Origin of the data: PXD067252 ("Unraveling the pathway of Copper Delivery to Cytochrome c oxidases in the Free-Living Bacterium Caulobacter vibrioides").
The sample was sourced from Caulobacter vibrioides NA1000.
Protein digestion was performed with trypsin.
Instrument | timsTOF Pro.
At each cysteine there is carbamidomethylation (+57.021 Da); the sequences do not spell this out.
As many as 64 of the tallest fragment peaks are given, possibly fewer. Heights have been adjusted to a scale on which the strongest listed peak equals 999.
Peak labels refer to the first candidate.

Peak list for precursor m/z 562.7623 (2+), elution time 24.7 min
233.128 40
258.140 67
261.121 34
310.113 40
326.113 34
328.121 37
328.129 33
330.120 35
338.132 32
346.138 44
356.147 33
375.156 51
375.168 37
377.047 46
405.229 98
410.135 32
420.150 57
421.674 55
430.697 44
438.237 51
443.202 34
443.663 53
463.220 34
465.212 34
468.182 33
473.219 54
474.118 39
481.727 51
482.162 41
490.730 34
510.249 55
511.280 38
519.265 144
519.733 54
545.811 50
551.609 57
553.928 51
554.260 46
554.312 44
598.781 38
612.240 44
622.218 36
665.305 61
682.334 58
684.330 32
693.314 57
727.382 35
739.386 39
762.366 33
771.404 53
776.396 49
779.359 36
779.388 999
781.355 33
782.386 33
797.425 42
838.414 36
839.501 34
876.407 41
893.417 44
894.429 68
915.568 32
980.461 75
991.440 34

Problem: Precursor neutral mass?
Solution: Take the m/z, subtract 1.00728, multiply what remains by 2, and you get 1123.510 Da.

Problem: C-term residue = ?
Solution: The residue is arginine (R).

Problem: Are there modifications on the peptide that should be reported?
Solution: Modifications to report: none.

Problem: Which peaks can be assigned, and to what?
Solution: [(328.129, "b4-H2O"), (346.138, "b4"), (375.168, "int. NPY"), (405.229, "y3"), (481.727, "y8-H2O++"), (490.730, "y8++"), (519.265, "y4"), (665.305, "y5-NH3"), (682.334, "y5"), (762.366, "y6-NH3"), (779.388, "y6"), (876.407, "y7-NH3"), (893.417, "y7"), (980.461, "y8")]

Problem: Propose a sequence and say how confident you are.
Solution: GSSNPYNMVR (very high)

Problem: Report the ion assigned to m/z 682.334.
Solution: The signal at m/z 682.334 corresponds to y5, namely the last 5 residues (YNMVR), charge 1+.

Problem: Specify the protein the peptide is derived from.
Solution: Small ribosomal subunit protein uS5 (rpsE, B8H4F1), residues 150 to 159.